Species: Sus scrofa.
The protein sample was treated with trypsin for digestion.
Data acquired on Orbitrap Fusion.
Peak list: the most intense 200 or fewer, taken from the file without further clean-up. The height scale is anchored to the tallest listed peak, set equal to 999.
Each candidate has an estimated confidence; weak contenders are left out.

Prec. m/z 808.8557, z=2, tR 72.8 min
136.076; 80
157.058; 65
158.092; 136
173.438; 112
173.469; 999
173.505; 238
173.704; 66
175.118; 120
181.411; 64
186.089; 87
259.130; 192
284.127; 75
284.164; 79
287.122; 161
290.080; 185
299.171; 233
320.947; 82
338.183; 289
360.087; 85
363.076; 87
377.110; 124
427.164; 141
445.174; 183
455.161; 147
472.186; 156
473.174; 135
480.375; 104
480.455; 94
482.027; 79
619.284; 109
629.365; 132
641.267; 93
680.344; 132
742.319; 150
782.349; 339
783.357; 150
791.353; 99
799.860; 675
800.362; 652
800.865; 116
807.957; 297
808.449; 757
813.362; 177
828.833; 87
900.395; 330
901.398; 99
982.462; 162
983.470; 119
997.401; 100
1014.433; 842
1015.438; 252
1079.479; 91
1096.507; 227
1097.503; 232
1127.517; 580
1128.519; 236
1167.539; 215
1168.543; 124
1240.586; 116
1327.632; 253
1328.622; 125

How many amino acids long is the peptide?
14 residues long.

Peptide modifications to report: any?
Yes, list carboxymethylation on C2 and carboxymethylation on C13.

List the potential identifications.
- QC(cm)SIINSATFSAC(cm)R, probability 99%

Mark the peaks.
m/z 158.09: y1-17
m/z 175.12: y1
m/z 290.08: b2
m/z 360.09: b3-17
m/z 377.11: b3
m/z 472.19: b4-18
m/z 473.17: b4-17
m/z 641.27: y5
m/z 742.32: y6
m/z 799.86: precursor-18^2
m/z 800.36: precursor-18^2+i
m/z 800.87: precursor-18^2+2i
m/z 813.36: y7
m/z 900.40: y8
m/z 901.40: y8+i
m/z 997.40: y9-17
m/z 1014.43: y9
m/z 1015.44: y9+i
m/z 1127.52: y10
m/z 1128.52: y10+i
m/z 1240.59: y11
m/z 1327.63: y12

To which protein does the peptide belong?
Mucin 5AC, oligomeric mucus/gel-forming (MUC5AC, A0A8W4FM62), residues 1056 to 1069; number of other genes with the same peptide: 15.

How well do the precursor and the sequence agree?
Compared with the calculated m/z (808.8558), the error amounts to -0.1 ppm.

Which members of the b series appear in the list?
b2 and b3.

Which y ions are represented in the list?
y1, y5, y6, y7, y8, y9, y10, y11 and y12.